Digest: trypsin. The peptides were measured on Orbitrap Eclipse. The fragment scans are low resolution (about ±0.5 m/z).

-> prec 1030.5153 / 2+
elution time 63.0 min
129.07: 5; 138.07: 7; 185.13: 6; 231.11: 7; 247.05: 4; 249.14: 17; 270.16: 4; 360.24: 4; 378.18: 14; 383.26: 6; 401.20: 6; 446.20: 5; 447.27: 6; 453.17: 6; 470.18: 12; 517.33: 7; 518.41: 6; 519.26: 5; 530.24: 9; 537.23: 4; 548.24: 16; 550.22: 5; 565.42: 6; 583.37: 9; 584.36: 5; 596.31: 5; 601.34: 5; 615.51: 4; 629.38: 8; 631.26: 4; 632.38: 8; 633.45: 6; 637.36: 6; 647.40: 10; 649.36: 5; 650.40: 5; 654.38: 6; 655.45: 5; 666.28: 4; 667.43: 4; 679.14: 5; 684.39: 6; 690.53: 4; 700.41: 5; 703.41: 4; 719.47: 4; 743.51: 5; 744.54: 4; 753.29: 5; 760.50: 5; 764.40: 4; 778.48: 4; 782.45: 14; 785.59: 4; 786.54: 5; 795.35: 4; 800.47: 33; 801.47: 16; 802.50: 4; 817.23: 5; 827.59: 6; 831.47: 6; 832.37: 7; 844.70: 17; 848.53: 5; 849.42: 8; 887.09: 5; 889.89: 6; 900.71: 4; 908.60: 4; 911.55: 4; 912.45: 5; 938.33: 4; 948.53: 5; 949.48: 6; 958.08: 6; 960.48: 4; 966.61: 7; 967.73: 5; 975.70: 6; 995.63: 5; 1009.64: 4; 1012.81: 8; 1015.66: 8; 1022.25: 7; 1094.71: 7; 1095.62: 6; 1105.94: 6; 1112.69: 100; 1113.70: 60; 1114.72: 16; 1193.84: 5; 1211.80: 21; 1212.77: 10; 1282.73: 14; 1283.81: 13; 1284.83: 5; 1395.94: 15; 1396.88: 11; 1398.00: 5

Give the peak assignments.
517.33 [y5] | 632.38 [y6 +D] | 703.41 [y7 +A] | 800.47 [y8 +P] | 1015.66 [y10 +SQ] | 1112.69 [y11 +P] | 1211.80 [y12 +V] | 1282.73 [y13 +A] | 1395.94 [y14 +L] | 249.14 [b2 +M[+15.9949]T] | 378.18 [b3 +E] | 778.48 [b7] | 849.42 [b8 +A] | 948.53 [b9 +V] | 782.45 [y8-H2O] | 911.55 [y9-NH3] | 231.11 [b2-H2O] | 360.24 [b3-H2O] | 447.27 [b4-H2O] | 548.24 [b5-H2O] | 647.40 [b6-H2O] | 760.50 [b7-H2O] | 831.47 [b8-H2O] | 637.36 [a6] | 801.47 [y8 13C] | 1113.70 [y11 13C] | 1212.77 [y12 13C] | 1283.81 [y13 13C] | 1396.88 [y14 13C]

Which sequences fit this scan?
1) M[+15.9949]TESTVLAVPSQPADADLAK [99%]

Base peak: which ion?
At m/z 1112.69: y11, corresponding to the last 11 residues (PSQPADADLAK), charge 1+.

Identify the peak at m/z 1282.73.
The identity of the m/z 1282.73 peak is y13: the last 13 residues (AVPSQPADADLAK), charge 1+.

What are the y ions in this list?
y5, y6, y7, y8, y10, y11, y12, y13 and y14.